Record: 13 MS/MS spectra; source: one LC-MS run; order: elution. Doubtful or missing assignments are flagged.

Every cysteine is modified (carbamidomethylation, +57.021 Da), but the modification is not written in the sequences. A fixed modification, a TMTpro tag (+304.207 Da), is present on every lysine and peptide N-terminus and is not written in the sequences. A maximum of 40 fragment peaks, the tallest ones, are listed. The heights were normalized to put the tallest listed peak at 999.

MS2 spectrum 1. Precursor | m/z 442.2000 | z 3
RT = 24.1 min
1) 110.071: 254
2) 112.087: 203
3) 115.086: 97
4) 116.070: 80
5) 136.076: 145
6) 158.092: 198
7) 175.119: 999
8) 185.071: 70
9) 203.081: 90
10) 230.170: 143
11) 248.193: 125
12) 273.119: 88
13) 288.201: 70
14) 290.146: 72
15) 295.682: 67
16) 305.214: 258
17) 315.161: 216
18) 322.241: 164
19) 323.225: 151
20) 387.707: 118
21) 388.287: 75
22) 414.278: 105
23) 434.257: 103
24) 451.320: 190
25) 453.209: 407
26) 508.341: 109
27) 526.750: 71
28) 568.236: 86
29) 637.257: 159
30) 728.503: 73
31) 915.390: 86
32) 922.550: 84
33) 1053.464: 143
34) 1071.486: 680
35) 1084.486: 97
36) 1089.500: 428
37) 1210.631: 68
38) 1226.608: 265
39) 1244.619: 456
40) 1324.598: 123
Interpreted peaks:
112.087  immonium R-NH3
136.076  immonium Y
158.092  y1-NH3
175.119  y1
273.119  y2-NH3
290.146  y2
295.682  b2 2+
305.214  intact tag
387.707  b4-H3PO4 2+
434.257  b1
453.209  y3
526.750  b6-H3PO4 2+
568.236  y4
637.257  y5-H3PO4
Putative peptide: ERS[Phospho]DYDR
Probability correct: 0.99
Next best: none close

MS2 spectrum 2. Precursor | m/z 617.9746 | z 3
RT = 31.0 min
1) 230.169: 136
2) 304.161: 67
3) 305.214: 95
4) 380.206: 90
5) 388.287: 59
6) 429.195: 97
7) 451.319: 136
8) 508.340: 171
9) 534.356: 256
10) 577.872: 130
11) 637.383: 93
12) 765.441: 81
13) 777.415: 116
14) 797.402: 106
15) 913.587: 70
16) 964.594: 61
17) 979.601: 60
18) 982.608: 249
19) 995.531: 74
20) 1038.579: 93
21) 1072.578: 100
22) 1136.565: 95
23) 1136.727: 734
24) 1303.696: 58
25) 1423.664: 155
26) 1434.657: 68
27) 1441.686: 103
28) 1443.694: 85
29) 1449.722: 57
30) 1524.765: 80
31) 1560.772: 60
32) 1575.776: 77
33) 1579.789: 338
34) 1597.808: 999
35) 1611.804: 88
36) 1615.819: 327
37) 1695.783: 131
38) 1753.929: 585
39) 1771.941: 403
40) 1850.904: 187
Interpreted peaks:
305.214  intact tag
380.206  b4-H3PO4 2+
429.195  b4 2+
451.319  y1
508.340  y2
637.383  y3
765.441  y4
995.531  y6
Putative peptide: NRS[Phospho]DTEQEGK
Probability correct: 0.90
Next best: none close

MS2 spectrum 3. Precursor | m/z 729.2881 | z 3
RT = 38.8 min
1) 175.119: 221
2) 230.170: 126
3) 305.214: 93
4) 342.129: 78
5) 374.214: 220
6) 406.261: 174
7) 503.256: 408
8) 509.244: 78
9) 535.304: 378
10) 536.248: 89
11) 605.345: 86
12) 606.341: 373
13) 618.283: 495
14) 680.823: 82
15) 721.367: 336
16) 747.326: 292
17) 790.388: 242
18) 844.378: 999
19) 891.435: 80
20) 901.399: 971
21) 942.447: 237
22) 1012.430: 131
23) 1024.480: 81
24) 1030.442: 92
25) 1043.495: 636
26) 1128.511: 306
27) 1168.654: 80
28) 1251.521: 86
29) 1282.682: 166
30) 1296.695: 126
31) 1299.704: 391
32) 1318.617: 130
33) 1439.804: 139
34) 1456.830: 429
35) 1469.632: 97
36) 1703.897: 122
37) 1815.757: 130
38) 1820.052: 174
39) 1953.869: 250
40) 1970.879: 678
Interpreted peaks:
175.119  y1
305.214  intact tag
342.129  PED internal
374.214  y3
406.261  b1
503.256  y4
535.304  b2
606.341  b3
618.283  y5
721.367  b4
747.326  y6
790.388  b5-H3PO4
844.378  y7
891.435  b6-H3PO4
901.399  y8
1012.430  y9-H2O
1030.442  y9
Putative peptide: TEADS[Phospho]TS[Phospho]EGPEDEAQR
Probability correct: 0.85
Next best: TEADST[Phospho]S[Phospho]EGPEDEAQR [0.10]
Positional isomers that this scan does not fully resolve.

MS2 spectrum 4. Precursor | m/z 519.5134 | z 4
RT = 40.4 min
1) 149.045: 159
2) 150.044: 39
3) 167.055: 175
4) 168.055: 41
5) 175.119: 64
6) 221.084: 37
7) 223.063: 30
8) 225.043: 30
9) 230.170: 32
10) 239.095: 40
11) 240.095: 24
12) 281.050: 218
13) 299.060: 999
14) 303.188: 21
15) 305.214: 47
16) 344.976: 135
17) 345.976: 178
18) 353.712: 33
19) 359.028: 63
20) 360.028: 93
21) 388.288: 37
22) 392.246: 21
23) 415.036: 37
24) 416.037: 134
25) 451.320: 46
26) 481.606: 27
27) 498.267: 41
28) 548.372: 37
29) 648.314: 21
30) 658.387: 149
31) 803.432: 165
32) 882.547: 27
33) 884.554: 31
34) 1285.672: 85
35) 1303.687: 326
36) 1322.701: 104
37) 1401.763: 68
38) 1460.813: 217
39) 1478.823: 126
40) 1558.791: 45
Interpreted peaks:
175.119  y1
305.214  intact tag
392.246  a1
498.267  y4
Putative peptide: DTESGKSPS[Phospho]PPER
Probability correct: 0.40
Next best: DTESGKS[Phospho]PSPPER [0.15]
Positional isomers that this scan does not fully resolve.

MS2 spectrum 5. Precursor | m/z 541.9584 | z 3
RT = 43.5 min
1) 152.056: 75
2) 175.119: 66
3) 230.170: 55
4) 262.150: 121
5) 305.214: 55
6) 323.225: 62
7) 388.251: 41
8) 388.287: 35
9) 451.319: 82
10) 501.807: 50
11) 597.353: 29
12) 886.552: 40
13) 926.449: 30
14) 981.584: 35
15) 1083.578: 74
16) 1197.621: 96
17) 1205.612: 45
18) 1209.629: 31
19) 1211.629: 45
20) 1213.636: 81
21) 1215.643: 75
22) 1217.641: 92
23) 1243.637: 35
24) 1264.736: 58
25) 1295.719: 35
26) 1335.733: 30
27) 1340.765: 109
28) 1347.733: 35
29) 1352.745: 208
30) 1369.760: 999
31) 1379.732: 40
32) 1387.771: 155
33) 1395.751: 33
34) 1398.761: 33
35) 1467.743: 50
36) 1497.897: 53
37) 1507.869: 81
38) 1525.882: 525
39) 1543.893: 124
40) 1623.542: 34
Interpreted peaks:
175.119  y1
262.150  y2
305.214  intact tag
1215.643  b5-H2O
1264.736  b6-H3PO4
Putative peptide: KLES[Phospho]SESR
Probability correct: 0.45
Next best: KLESS[Phospho]ESR [0.45]
Positional isomers that this scan does not fully resolve.

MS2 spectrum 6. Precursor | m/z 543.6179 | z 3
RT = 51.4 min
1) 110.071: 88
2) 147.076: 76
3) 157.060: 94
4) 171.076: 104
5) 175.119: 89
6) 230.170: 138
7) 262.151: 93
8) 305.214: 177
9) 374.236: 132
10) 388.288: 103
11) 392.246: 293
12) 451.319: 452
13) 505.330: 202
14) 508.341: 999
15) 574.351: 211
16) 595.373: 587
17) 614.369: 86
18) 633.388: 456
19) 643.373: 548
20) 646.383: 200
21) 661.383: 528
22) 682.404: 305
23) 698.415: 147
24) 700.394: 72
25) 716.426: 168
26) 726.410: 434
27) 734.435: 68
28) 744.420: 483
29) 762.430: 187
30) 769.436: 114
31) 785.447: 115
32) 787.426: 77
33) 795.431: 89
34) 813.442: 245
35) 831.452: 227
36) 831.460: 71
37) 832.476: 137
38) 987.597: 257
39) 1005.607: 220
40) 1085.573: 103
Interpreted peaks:
305.214  intact tag
392.246  b1
451.319  y1
505.330  b2
508.341  y2
574.351  b3-H3PO4
595.373  y3
661.383  b4-H3PO4
682.404  y4
762.430  b5-H3PO4
769.436  y5
Putative peptide: SLS[Phospho]STSSSGK
Probability correct: 0.85
Next best: SLSS[Phospho]TSSSGK [0.10]
Positional isomers that this scan does not fully resolve.

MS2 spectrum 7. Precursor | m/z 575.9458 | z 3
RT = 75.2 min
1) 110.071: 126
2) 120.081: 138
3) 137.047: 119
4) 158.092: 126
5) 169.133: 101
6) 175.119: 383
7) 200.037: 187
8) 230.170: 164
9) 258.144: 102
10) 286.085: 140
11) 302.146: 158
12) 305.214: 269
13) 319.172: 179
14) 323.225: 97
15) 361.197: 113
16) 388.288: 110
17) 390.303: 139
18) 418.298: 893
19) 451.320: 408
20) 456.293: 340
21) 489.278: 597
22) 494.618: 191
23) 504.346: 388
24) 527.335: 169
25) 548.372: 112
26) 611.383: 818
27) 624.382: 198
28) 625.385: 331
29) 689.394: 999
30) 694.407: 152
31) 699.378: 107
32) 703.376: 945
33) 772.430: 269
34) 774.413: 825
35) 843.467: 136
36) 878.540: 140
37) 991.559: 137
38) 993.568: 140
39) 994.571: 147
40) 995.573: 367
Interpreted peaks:
158.092  y1-NH3
175.119  y1
258.144  ISG internal
302.146  y3-NH3
305.214  intact tag
319.172  y3
390.303  a1
418.298  b1
489.278  y5
689.394  y7
772.430  y8-CH4SO
843.467  y9-CH4SO
Putative peptide: LSS[Phospho]M[Oxidation]AM[Oxidation]ISGLSGR
Probability correct: 0.50
Next best: LS[Phospho]SM[Oxidation]AM[Oxidation]ISGLSGR [0.40]
Positional isomers that this scan does not fully resolve.

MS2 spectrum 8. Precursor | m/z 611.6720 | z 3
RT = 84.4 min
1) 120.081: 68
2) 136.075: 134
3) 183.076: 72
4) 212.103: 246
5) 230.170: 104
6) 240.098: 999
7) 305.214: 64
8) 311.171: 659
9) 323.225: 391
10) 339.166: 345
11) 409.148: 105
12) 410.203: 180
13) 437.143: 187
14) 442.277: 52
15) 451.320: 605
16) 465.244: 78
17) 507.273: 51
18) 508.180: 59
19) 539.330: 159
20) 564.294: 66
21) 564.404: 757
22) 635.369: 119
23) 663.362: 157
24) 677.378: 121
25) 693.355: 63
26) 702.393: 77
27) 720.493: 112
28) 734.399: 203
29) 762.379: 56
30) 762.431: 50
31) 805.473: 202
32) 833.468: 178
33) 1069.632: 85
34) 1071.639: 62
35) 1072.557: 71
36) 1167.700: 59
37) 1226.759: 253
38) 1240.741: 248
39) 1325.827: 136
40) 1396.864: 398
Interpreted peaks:
305.214  intact tag
451.320  y1
564.294  y7 2+
564.404  y2
805.473  b5
Putative peptide: SQSVVDPT[Phospho]ALK
Probability correct: 0.80
Next best: SQS[Phospho]VVDPTALK [0.10]
Positional isomers that this scan does not fully resolve.

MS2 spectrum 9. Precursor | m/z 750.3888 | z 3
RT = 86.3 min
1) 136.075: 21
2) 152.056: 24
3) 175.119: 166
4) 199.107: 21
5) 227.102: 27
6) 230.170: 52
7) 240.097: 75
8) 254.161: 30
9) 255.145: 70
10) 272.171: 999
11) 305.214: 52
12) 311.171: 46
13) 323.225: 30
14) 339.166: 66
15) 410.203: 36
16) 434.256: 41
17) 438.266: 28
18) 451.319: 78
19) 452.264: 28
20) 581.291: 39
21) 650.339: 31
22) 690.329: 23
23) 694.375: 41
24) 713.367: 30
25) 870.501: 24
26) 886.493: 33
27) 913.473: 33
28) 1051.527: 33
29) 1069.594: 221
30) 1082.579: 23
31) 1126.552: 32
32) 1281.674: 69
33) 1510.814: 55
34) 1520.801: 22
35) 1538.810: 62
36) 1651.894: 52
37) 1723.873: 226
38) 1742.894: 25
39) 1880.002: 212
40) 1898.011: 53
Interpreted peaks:
175.119  y1
199.107  EP-CO internal
227.102  EP internal
254.161  y2-H2O
255.145  y2-NH3
272.171  y2
305.214  intact tag
434.256  b1
452.264  b5 2+
690.329  b9 2+
713.367  b11-H3PO4 2+
870.501  y8
886.493  b5-NH3
1069.594  b7-H3PO4
1082.579  y10
1281.674  b9-H3PO4
1538.810  b12-H3PO4
1651.894  b13-H3PO4
1880.002  b15-H3PO4
Putative peptide: EAIREPS[Phospho]PDGSLILDPR
Probability correct: 0.99
Next best: none close

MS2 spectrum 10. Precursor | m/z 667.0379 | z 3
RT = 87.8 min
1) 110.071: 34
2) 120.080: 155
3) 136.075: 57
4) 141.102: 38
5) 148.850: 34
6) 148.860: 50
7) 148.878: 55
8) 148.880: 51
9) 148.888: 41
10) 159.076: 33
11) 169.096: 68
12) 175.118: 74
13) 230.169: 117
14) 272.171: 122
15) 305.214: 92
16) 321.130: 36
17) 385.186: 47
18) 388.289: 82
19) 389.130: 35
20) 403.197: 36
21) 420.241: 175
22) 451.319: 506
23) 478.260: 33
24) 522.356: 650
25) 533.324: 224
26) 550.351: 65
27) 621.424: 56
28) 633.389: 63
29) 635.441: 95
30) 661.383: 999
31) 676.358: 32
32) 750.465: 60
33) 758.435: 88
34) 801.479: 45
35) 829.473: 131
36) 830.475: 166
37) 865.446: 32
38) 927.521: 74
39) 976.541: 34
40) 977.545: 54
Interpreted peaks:
120.080  immonium F
141.102  PA-CO internal
159.076  SA internal
169.096  PA internal
305.214  intact tag
389.130  SADD internal
403.197  PAFS internal
420.241  b1
451.319  y1
522.356  y2
533.324  b2
633.389  a3
635.441  y3
661.383  b3
750.465  y4
758.435  b4
801.479  a5
829.473  b5
976.541  b6
Putative peptide: DIQPAFSADDIAK
Probability correct: 0.99
Next best: none close

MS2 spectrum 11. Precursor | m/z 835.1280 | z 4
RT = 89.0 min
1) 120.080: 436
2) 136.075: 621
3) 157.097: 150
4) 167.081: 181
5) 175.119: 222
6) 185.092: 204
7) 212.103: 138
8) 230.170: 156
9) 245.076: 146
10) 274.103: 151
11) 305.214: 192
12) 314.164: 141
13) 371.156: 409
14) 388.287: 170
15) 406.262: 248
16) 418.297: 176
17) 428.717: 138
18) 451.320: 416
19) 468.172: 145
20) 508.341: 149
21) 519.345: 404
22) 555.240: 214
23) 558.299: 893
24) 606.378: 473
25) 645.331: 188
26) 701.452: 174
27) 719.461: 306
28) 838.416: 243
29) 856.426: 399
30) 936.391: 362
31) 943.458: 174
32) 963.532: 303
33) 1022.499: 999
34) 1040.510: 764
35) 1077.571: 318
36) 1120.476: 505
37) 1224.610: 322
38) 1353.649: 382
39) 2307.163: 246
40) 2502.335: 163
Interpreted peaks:
120.080  immonium F
136.075  immonium Y
157.097  PS-CO internal
167.081  PS-H2O internal
175.119  y1
185.092  PS internal
212.103  PN internal
245.076  DE internal
274.103  TGD internal
305.214  intact tag
314.164  y7-H2O 2+
371.156  PTGD internal
406.262  b1
428.717  y9 2+
519.345  b2
558.299  y6
606.378  b3
645.331  y7
701.452  b4-H2O
719.461  b4
838.416  y9-H2O
856.426  y9
943.458  y10
963.532  b6
1022.499  y11-H2O
1040.510  y11
1077.571  b7
1224.610  b8
1353.649  b9
Putative peptide: TISIDENM[Oxidation]EPS[Phospho]PTGDFYPSPNSPAAGSR
Probability correct: 0.60
Next best: TISIDENM[Oxidation]EPSPTGDFYPS[Phospho]PNSPAAGSR [0.25]; TISIDENM[Oxidation]EPSPT[Phospho]GDFYPSPNSPAAGSR [0.10]
Positional isomers that this scan does not fully resolve.

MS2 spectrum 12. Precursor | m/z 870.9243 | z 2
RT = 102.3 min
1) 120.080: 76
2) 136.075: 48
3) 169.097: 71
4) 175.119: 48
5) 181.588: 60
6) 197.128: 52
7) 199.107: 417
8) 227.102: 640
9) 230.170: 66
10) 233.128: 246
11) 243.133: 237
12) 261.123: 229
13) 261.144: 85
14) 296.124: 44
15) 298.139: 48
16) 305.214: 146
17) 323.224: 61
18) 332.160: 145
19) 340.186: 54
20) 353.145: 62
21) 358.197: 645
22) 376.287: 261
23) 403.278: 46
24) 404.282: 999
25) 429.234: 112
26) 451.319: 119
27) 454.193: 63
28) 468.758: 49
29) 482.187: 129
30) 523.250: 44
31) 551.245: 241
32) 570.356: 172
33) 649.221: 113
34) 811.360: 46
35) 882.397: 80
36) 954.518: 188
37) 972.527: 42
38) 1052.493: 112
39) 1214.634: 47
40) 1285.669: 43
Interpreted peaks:
136.075  immonium Y
169.097  AP internal
199.107  PT internal
227.102  EP internal
233.128  PY-CO internal
243.133  y2-H2O
261.123  PY internal
261.144  y2
298.139  APE internal
305.214  intact tag
332.160  PYA internal
340.186  y3-H2O
358.197  y3
376.287  a1
404.282  b1
429.234  y4
570.356  b3-H3PO4
649.221  PS[Phospho]PTGE internal
954.518  b7-H3PO4
1052.493  b7
1214.634  b9-H3PO4
1285.669  b10-H3PO4
Putative peptide: VPS[Phospho]PTGEPYAPEL
Probability correct: 0.95
Next best: VPSPT[Phospho]GEPYAPEL [0.05]
Positional isomers that this scan does not fully resolve.

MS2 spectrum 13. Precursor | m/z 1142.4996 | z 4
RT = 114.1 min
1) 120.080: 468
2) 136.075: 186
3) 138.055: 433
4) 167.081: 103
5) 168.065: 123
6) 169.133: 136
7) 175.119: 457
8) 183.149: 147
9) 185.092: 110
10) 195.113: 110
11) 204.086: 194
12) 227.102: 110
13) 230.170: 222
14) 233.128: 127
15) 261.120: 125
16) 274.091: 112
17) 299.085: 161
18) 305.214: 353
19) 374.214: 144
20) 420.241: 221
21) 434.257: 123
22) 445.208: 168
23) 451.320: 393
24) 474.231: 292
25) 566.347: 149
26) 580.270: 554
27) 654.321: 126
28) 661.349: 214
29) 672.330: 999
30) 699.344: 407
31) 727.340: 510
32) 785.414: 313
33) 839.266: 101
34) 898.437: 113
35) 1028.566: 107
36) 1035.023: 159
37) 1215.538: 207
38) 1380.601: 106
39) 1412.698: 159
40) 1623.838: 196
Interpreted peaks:
120.080  immonium F
136.075  immonium Y
167.081  PS-H2O internal
175.119  y1
185.092  PS internal
195.113  PP internal
305.214  intact tag
420.241  b1
474.231  y4
580.270  b2
654.321  y6-H2O
672.330  y6
699.344  a3
727.340  b3
785.414  y7
1215.538  b7
1412.698  y13
Putative peptide: DCFPYNNYPDSDDDTEAPPPYS[Phospho]PIGDDVQLLPTPSDR
Probability correct: 0.45
Next best: DCFPYNNY[Phospho]PDSDDDTEAPPPYSPIGDDVQLLPTPSDR [0.15]; DCFPYNNYPDSDDDTEAPPPY[Phospho]SPIGDDVQLLPTPSDR [0.15]; DCFPYNNYPDS[Phospho]DDDTEAPPPYSPIGDDVQLLPTPSDR [0.10]
Positional isomers that this scan does not fully resolve.

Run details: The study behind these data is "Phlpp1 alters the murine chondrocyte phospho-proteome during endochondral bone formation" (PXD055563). Sample organism: Mus musculus. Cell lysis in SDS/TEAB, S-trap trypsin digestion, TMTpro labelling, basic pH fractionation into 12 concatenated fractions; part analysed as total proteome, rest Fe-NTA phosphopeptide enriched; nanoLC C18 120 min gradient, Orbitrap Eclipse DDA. Experimental condition: material: chondrocytes; extract: phosphopeptide enriched (Fe-NTA); fraction: 11. Proteins were proteolysed with trypsin.